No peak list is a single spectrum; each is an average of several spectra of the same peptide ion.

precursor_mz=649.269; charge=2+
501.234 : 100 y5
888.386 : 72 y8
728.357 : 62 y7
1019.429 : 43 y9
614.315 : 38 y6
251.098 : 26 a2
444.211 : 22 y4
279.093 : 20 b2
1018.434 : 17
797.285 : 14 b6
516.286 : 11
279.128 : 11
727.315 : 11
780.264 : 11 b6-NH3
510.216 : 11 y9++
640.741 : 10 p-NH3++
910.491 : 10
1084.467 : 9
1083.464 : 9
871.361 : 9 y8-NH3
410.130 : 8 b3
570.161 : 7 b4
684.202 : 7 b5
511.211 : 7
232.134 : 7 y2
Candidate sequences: {"DYMC(+57.02)NLGPDGR": "high"}
Modifications: carbamidomethylation on C4; Calculated mass: 1296.5227 Da; Matched intensity: 84%; Backbone bonds with an ion: 7 of 10; Stretches of unproven order: D1-Y2, P8-D9, G10-R11

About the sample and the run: The biological source of the sample is Zea mays. Fragmentation technique: CID.